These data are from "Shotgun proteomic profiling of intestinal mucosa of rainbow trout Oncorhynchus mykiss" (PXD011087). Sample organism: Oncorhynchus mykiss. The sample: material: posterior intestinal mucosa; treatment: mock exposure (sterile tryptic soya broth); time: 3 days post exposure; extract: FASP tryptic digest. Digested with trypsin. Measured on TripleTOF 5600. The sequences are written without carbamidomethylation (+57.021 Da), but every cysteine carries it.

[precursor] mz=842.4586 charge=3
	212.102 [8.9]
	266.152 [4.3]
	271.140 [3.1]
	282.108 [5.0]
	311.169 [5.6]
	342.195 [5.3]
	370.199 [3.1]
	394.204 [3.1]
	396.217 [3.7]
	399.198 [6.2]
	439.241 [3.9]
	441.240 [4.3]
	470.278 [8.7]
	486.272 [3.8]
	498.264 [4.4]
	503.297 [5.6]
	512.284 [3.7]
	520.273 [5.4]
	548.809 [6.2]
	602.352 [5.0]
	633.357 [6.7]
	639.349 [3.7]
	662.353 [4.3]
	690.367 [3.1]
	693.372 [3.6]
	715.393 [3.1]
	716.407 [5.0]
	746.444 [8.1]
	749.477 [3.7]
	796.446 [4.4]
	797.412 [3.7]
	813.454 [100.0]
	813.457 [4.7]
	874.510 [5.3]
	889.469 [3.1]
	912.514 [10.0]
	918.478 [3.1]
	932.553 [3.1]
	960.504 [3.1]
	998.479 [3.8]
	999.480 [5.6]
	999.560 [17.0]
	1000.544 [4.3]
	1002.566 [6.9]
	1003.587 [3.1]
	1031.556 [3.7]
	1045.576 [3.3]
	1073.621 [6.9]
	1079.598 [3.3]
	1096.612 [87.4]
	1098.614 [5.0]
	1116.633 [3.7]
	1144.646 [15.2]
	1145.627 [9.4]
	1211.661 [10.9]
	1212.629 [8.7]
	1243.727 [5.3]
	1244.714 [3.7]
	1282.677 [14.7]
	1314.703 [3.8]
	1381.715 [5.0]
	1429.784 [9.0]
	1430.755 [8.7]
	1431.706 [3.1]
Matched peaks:
mz,ion
212.10,internal PN
271.14,internal AGAA
486.27,y4-NH3
503.30,y4
520.27,b4
548.81,y10++
602.35,y5
633.36,b5
639.35,internal PNVQVT
715.39,b15++
716.41,y6
746.44,b6
796.45,y7-NH3
813.46,y7
874.51,b8
912.51,y8
999.56,y9
1002.57,b10
1079.60,y10-NH3
1096.61,y10
1144.65,b12
1211.66,y11
1243.73,b13
1282.68,y12
1429.78,b15
Rank 1: YKEVLLGAGAAAVADPSVPNVQVTR - almost certain
PTMs: none
Formula: C112H185N31O35
Cleavages seen: 15 of 24
Measured neutral mass: 2524.354 Da